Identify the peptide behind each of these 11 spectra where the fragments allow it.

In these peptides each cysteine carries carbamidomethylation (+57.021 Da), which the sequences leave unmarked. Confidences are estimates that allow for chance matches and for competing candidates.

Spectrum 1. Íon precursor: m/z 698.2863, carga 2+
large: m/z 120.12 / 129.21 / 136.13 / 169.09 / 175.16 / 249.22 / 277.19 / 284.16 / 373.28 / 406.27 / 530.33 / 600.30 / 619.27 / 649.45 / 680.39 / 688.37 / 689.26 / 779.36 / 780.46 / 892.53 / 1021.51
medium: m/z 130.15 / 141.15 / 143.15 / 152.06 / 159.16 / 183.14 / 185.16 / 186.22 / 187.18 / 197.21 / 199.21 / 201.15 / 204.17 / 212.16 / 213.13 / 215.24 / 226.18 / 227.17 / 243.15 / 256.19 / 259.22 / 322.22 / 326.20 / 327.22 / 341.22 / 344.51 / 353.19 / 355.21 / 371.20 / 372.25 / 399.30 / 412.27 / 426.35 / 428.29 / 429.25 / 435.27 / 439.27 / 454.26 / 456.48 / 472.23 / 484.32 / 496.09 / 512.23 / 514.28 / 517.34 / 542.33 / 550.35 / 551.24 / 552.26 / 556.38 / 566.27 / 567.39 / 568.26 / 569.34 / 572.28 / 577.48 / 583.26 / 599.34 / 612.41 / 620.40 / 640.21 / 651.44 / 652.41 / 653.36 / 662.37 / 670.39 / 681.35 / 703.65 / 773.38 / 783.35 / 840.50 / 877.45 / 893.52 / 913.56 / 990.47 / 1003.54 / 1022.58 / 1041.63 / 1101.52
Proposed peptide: FEELCS[Phospho]DLFR, probability 0.99
Calculated monoisotopic mass: 1394.5578 Da
Order taken from the database: F1-E2, C5-S6
Peak labels: {"175.16": "y1", "249.22": "a2", "259.22": "b2-H2O", "277.19": "b2", "322.22": "y2", "406.27": "b3", "435.27": "y3", "550.35": "y4", "619.27": "y5-H3PO4", "649.45": "parent-H3PO4++", "689.26": "parent-H2O++", "779.36": "y6-H3PO4", "780.46": "y6-H3PO4 isotope", "877.45": "y6", "892.53": "y7-H3PO4", "893.52": "y7-H3PO4 isotope", "990.47": "y7", "1021.51": "y8-H3PO4", "1022.58": "y8-H3PO4 isotope"}

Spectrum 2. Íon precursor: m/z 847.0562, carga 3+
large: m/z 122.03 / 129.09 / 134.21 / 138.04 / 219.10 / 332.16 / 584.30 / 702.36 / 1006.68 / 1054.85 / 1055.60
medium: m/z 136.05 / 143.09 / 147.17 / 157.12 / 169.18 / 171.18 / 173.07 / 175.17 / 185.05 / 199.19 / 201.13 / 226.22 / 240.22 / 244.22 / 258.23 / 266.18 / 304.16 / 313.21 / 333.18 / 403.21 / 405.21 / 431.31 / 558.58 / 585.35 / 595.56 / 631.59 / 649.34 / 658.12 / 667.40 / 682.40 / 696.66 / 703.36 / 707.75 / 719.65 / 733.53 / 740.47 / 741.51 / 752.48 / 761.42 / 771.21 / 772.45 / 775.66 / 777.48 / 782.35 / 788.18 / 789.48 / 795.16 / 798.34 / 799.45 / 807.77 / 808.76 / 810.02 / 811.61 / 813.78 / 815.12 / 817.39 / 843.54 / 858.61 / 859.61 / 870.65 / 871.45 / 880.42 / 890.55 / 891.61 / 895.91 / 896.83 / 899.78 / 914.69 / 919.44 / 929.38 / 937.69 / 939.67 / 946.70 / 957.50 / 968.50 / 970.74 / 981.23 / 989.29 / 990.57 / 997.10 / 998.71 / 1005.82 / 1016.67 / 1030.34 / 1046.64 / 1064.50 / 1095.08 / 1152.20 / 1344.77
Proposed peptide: AM[Oxidation]IVPSSPSKT[Phospho]PEEVSTPAEEEK, probability 0.70 or AM[Oxidation]IVPSSPS[Phospho]KTPEEVSTPAEEEK, probability 0.15 or AM[Oxidation]IVPSS[Phospho]PSKTPEEVSTPAEEEK, probability 0.05
The peaks do not settle the modification site.
From protein: Ankyrin-2 (ANK2, Q01484)
Peak labels (first sequence): {"129.09": "y1-H2O", "147.17": "y1", "201.13": "b2-H2O", "219.10": "b2", "304.16": "a3", "332.16": "b3", "403.21": "a4", "405.21": "y3", "431.31": "b4", "702.36": "y6 or b7", "799.45": "b8", "870.65": "b17-H3PO4++ or y16-H3PO4++", "890.55": "y8", "919.44": "y16++ or b17++", "1006.68": "y18++"}

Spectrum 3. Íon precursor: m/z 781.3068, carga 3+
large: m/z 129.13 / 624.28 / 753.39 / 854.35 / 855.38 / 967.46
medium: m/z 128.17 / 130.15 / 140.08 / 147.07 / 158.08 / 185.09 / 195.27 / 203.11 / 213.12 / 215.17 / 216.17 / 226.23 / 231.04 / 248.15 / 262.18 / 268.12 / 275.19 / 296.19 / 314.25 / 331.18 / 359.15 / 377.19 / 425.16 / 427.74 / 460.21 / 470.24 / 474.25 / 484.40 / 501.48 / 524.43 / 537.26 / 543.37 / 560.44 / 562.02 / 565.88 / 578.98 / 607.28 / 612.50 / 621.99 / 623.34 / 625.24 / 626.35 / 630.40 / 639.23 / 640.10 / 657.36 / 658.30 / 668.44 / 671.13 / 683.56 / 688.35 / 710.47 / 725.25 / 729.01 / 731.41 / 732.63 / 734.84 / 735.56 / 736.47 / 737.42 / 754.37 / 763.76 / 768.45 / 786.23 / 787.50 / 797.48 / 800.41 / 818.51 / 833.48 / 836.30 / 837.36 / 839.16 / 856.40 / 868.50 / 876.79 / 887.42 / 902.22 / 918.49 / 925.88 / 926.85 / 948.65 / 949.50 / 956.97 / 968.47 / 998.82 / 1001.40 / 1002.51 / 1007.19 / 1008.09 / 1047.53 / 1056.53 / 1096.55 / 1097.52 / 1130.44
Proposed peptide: ETTCSKES[Phospho]NEELTESCETK, probability 0.75 or ETTCS[Phospho]KESNEELTESCETK, probability 0.25
The peaks do not settle the modification site.
From protein: Kininogen-1 (KNG1, P01042)
Peak labels (first sequence): {"129.13": "y1-H2O", "147.07": "y1", "203.11": "a2", "213.12": "b2-H2O", "231.04": "b2", "248.15": "y2", "377.19": "y3", "537.26": "y4", "607.28": "y5-NH3", "624.28": "y5", "625.24": "y5 isotope", "639.23": "b11-H3PO4++", "688.35": "b11++", "753.39": "y6", "754.37": "y6 isotope", "833.48": "y14-H3PO4++", "836.30": "b7", "854.35": "y7", "855.38": "y7 isotope", "925.88": "y15++", "949.50": "y8-H2O", "956.97": "y16-H3PO4++", "967.46": "y8", "968.47": "y8 isotope", "998.82": "b17-H3PO4++", "1056.53": "y17++", "1096.55": "y9", "1097.52": "y9 isotope"}

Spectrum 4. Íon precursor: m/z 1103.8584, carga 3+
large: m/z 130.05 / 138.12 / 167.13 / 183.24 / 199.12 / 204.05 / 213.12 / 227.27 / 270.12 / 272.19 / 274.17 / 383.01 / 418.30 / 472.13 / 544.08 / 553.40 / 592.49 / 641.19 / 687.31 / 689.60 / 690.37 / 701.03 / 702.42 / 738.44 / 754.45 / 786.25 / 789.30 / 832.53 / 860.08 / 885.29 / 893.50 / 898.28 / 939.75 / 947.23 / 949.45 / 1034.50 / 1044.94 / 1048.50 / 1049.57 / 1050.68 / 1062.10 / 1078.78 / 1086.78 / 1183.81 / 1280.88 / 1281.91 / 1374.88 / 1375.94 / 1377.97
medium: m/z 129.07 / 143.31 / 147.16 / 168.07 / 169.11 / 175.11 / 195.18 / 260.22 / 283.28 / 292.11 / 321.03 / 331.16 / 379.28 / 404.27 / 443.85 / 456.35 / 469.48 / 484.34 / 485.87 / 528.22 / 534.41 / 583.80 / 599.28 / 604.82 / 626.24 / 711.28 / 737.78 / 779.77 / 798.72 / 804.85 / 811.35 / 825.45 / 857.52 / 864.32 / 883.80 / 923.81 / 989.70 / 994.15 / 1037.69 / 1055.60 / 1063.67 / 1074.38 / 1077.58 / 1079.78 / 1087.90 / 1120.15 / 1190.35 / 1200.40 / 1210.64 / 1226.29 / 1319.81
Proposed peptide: YPLCSADAAVSTT[Phospho]PPGS[Phospho]PPPPPPLPEPPVLK, probability 0.60 or YPLCSADAAVS[Phospho]TTPPGS[Phospho]PPPPPPLPEPPVLK, probability 0.20 or YPLCSADAAVST[Phospho]TPPGS[Phospho]PPPPPPLPEPPVLK, probability 0.15
The peaks do not settle the modification site.
From protein: Death-inducer obliterator 1 (DIDO1, Q9BTC0)
Peak labels (first sequence): {"147.16": "y1", "260.22": "y2", "456.35": "y4", "534.41": "b4", "544.08": "y10++", "553.40": "y5", "592.49": "y11++", "641.19": "y12++", "689.60": "y13++", "898.28": "y18-H3PO4++ or y17++", "947.23": "y18++", "949.45": "b9", "989.70": "y9", "1037.69": "y19++", "1048.50": "b10", "1063.67": "b21-H3PO4++", "1086.78": "y10", "1087.90": "y10 isotope", "1183.81": "y11", "1280.88": "y12", "1281.91": "y12 isotope", "1377.97": "y13"}

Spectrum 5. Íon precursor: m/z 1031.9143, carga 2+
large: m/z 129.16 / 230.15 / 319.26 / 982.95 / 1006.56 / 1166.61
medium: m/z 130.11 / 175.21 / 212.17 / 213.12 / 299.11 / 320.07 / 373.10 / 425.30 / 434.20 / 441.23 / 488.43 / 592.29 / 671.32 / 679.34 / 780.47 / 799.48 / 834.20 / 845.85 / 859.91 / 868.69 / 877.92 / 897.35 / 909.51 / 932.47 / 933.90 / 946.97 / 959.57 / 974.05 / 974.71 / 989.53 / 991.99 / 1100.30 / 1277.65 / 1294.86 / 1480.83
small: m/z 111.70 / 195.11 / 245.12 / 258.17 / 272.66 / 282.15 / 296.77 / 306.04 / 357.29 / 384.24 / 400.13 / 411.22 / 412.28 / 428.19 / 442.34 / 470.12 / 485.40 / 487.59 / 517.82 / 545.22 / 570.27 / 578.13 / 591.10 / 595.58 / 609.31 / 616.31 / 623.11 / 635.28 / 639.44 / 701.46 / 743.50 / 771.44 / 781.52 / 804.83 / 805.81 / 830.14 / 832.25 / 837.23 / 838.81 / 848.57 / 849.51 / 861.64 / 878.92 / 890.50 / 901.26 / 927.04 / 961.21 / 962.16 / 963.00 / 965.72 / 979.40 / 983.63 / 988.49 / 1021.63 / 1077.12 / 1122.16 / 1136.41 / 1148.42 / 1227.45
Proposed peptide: TKS[Phospho]WGEQCPETSGTDSGR, probability 0.98
Calculated monoisotopic mass: 2061.8099 Da
From protein: Inositol-trisphosphate 3-kinase B (ITPKB, P27987)
Order taken from the database: T1-K2, S3-Q7, G13-T14, S16-G17
Peak labels: {"175.21": "y1", "212.17": "b2-H2O", "230.15": "b2", "299.11": "b3-H3PO4", "319.26": "y3", "434.20": "y4", "485.40": "b4-H3PO4", "592.29": "y6", "671.32": "b6-H3PO4", "679.34": "y7", "780.47": "y8", "781.52": "y8 isotope", "799.48": "b7-H3PO4", "868.69": "y16-H3PO4++", "897.35": "b7", "909.51": "y9", "959.57": "b8-H3PO4", "982.95": "parent-H3PO4++", "988.49": "y10-H2O", "989.53": "y10-NH3", "1006.56": "y10", "1136.41": "b9-H2O", "1166.61": "y11", "1277.65": "y12-NH3"}

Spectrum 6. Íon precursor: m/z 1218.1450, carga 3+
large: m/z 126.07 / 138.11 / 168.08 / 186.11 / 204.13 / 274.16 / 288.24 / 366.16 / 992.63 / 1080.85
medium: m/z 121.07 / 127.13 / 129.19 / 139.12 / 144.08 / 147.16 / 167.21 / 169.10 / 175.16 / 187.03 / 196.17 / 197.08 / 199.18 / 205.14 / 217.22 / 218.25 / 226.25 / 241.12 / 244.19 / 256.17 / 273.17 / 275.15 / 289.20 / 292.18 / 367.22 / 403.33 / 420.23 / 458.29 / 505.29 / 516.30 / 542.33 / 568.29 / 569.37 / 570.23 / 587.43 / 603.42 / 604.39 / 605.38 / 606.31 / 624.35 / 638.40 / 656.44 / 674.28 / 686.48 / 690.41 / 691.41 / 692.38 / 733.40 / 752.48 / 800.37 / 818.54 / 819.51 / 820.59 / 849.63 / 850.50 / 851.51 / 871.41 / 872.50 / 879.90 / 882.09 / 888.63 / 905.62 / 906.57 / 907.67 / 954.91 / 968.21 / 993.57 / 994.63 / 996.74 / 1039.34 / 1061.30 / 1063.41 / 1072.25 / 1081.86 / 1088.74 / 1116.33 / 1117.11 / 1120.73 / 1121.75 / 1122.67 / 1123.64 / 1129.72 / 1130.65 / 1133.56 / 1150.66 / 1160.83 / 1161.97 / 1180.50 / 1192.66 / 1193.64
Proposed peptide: SEEDSGSQSCEQAPAGGGGGGGSDS[Phospho]EAESSQSSLDLR, probability 0.50 or SEEDSGSQSCEQAPAGGGGGGGS[Phospho]DSEAESSQSSLDLR, probability 0.40
The peaks do not settle the modification site.
From protein: E3 ubiquitin-protein ligase HECW1 (HECW1, Q76N89)
Peak labels (first sequence): {"175.16": "y1", "199.18": "b2-H2O", "217.22": "b2", "288.24": "y2", "403.33": "y3", "516.30": "y4", "603.42": "y5", "604.39": "y5 isotope", "605.38": "b6", "674.28": "b7-H2O", "690.41": "y6", "691.41": "y6 isotope", "818.54": "y7", "819.51": "y7 isotope", "905.62": "y8", "992.63": "y9", "993.57": "y9 isotope", "1072.25": "y23-H2O++", "1080.85": "y23++ or y24-H3PO4++", "1120.73": "y24-H2O++", "1121.75": "y10", "1122.67": "y10 isotope", "1129.72": "y24++", "1192.66": "y11", "1193.64": "y11 isotope"}

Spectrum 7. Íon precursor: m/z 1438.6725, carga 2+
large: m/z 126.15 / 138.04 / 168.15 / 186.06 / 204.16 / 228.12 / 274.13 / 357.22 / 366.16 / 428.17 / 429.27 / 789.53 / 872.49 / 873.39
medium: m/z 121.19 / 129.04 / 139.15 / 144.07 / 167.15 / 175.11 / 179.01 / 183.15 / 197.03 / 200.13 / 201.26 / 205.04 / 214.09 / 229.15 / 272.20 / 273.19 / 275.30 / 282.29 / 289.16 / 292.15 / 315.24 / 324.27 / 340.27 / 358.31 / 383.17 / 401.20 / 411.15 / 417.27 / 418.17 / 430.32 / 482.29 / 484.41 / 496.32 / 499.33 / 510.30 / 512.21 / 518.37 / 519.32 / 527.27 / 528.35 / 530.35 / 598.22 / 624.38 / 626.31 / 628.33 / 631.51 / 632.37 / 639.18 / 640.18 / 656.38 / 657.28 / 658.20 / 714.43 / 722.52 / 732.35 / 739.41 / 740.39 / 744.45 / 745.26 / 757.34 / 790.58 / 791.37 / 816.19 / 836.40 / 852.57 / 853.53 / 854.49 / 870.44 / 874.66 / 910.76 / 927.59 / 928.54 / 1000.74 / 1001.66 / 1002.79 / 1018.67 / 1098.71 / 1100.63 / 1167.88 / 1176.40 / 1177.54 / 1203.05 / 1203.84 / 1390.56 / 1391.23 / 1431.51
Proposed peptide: NLEAVETLGSTSTICSDKT[Phospho]GTLTQNR, probability 0.30 or NLEAVETLGSTSTICS[Phospho]DKTGTLTQNR, probability 0.25 or NLEAVETLGSTST[Phospho]ICSDKTGTLTQNR, probability 0.15 or NLEAVETLGSTS[Phospho]TICSDKTGTLTQNR, probability 0.10 or anything else, probability 0.20
The peaks do not settle the modification site.
Peak labels (first sequence): {"175.11": "y1", "200.13": "a2", "228.12": "b2", "272.20": "y2-NH3", "289.16": "y2", "340.27": "b3-NH3", "357.22": "b3", "358.31": "b3 isotope", "411.15": "b4-NH3", "417.27": "y3", "428.17": "b4", "499.33": "a5", "510.30": "b5-NH3", "518.37": "y4", "519.32": "y4 isotope", "527.27": "b5", "628.33": "a6", "631.51": "y5", "656.38": "b6", "714.43": "y6-H2O", "732.35": "y6", "739.41": "b7-H2O", "757.34": "b7", "789.53": "y7", "790.58": "y7 isotope", "852.57": "b8-H2O", "870.44": "b8", "872.49": "y8-H3PO4", "873.39": "y8-H3PO4 isotope", "927.59": "b9"}

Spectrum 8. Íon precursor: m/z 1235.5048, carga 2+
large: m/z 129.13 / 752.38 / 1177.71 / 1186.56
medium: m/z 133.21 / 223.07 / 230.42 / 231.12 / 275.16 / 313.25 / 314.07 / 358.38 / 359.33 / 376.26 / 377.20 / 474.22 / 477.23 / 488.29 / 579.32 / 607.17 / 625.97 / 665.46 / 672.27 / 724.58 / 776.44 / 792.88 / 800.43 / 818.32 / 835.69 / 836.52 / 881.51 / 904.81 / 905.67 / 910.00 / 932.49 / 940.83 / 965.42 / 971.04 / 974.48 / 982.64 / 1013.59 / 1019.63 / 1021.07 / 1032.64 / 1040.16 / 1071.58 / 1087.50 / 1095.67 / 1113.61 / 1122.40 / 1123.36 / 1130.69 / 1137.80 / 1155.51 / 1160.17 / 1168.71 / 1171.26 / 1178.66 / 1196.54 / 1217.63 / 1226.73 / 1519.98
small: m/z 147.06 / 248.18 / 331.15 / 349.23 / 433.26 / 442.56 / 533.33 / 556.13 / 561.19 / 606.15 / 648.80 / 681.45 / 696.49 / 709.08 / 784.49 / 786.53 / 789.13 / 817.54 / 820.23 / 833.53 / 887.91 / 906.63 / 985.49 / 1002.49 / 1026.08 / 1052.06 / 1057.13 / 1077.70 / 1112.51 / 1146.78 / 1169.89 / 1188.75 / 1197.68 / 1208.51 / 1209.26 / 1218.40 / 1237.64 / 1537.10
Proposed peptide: ETTCSKES[Phospho]NEELTESCETKK, probability 0.95
Calculated monoisotopic mass: 2468.9924 Da
From protein: Kininogen-1 (KNG1, P01042)
Order taken from the database: E1-T2, T3-S5, K6-E7, S8-E11, C16-E17, T18-K20
Peak labels: {"129.13": "y1-H2O", "231.12": "b2", "358.38": "y3-H2O", "359.33": "y3-NH3", "376.26": "y3", "474.22": "b4-H2O", "488.29": "y4-NH3", "561.19": "b5-H2O", "579.32": "b5", "665.46": "y5", "752.38": "y6", "818.32": "b7-H2O or y13++", "836.52": "b7", "881.51": "y7", "905.67": "b8-H3PO4", "906.63": "b8-H3PO4 isotope", "965.42": "y8-NH3", "982.64": "y8", "985.49": "b8-H2O", "1019.63": "b9-H3PO4", "1077.70": "y9-H2O", "1095.67": "y9", "1113.61": "b19-H3PO4++", "1122.40": "y19-H3PO4++", "1186.56": "parent-H3PO4++", "1226.73": "parent-H2O++"}

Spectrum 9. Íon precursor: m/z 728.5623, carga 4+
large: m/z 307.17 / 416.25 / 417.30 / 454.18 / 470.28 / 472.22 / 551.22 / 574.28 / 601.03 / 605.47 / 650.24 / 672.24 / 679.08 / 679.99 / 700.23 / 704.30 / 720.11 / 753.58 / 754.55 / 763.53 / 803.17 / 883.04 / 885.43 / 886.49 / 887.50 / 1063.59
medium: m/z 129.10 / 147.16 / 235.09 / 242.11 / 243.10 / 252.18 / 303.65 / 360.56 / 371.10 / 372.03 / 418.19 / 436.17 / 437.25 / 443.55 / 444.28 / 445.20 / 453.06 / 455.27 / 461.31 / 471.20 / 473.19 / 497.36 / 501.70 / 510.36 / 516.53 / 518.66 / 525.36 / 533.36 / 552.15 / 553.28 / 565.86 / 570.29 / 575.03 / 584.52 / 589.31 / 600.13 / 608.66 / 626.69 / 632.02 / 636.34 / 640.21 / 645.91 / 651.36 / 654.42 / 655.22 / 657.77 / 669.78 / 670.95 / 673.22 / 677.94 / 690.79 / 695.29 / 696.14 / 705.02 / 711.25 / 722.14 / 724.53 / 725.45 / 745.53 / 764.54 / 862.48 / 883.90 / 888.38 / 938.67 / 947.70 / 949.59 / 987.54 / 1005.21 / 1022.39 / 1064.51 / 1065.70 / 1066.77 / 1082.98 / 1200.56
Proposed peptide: NHRES[Phospho]NSNQCVYAAHNSVIVDECK, probability 0.95 or NHRESNS[Phospho]NQCVYAAHNSVIVDECK, probability 0.05
The peaks do not settle the modification site.
Calculated monoisotopic mass: 2910.2175 Da
From protein: Excitatory amino acid transporter 2 (SLC1A2, P43004)
Order taken from the database: N1-H2, R3-N8
Peak labels (first sequence): {"129.10": "y1-H2O", "147.16": "y1", "235.09": "b2-NH3", "252.18": "b2", "303.65": "b5-H3PO4++", "307.17": "y2", "436.17": "y3", "461.31": "b8-H3PO4++", "510.36": "b8++", "525.36": "b9-H3PO4++", "551.22": "y4", "574.28": "b9++", "605.47": "b10-H3PO4++", "650.24": "y5", "654.42": "b10++", "672.24": "y12++", "753.58": "y13++", "763.53": "y6", "764.54": "y6 isotope", "803.17": "y14++", "862.48": "y7", "883.04": "y15++", "949.59": "y8", "1063.59": "y9", "1064.51": "y9 isotope", "1200.56": "y10"}

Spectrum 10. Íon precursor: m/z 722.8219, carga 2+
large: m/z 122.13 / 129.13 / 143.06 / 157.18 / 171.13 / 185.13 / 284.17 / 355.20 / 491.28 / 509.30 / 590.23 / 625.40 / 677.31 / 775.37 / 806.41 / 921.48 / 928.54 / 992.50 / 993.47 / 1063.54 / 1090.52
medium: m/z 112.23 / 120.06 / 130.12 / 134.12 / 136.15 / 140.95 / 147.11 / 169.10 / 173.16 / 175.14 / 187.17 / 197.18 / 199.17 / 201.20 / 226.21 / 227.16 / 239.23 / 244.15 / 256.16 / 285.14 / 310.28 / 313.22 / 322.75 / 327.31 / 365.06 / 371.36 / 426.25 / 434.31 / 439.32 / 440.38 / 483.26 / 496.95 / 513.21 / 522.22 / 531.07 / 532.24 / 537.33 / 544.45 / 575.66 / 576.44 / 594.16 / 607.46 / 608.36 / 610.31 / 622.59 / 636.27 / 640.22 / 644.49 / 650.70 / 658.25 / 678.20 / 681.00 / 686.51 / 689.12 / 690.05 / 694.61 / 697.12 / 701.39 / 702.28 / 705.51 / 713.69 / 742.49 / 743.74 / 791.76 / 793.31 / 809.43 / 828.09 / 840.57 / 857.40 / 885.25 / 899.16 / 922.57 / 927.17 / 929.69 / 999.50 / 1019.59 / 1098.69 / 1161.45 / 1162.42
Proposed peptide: GILAADES[Phospho]VGSM[Oxidation]AK, probability 0.55 or GILAADESVGS[Phospho]M[Oxidation]AK, probability 0.45
The peaks do not settle the modification site.
From protein: Fructose-bisphosphate aldolase C (ALDOC, P09972)
Peak labels (first sequence): {"129.13": "y1-H2O", "143.06": "a2", "147.11": "y1", "171.13": "b2", "201.20": "y2-NH3", "256.16": "a3", "284.17": "b3", "327.31": "a4", "355.20": "b4", "426.25": "b5", "491.28": "y5-H2O", "509.30": "y5", "608.36": "y6", "677.31": "y7-H3PO4", "775.37": "y7", "806.41": "y8-H3PO4", "921.48": "y9-H3PO4", "922.57": "y9-H3PO4 isotope", "992.50": "y10-H3PO4", "1063.54": "y11-H3PO4", "1090.52": "y10", "1161.45": "y11", "1162.42": "y11 isotope"}

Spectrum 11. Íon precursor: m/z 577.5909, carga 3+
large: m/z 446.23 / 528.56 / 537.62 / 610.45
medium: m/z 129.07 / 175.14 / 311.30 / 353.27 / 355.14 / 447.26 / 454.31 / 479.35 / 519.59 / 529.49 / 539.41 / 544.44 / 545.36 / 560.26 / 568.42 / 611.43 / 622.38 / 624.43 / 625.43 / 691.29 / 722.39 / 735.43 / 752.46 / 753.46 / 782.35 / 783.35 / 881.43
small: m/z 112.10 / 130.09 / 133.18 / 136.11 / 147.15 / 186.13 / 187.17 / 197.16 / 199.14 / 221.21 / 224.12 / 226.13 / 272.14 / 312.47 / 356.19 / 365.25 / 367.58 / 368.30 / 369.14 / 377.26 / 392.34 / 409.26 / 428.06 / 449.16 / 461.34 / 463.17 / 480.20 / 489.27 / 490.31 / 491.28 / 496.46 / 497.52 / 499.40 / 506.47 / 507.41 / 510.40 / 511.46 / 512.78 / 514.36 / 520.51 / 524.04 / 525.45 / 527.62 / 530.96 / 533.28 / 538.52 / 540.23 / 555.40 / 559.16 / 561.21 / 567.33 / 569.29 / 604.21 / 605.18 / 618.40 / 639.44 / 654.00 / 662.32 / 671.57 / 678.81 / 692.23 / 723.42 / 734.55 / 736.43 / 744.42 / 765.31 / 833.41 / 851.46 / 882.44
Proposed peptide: KYNTDCVQGLTHS[Phospho]K, probability 0.65 or KYNTDCVQGLT[Phospho]HSK, probability 0.35
The peaks do not settle the modification site.
From protein: Sodium/potassium-transporting ATPase subunit alpha-3 (ATP1A3, P13637)
Peak labels (first sequence): {"129.07": "y1-H2O", "136.11": "imm(Y)", "147.15": "y1", "353.27": "y3-H3PO4", "454.31": "y4-H3PO4", "479.35": "a4", "507.41": "b4", "545.36": "parent-H3PO4+++", "567.33": "y5-H3PO4", "622.38": "b5", "624.43": "y6-H3PO4", "625.43": "y6-H3PO4 isotope", "722.39": "y6", "723.42": "y6 isotope", "782.35": "b6", "783.35": "b6 isotope", "881.43": "b7", "882.44": "b7 isotope"}

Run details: organism=Homo sapiens. Instrument for these spectra: Orbitrap Fusion Lumos. Fragment tolerance: 0.5 m/z.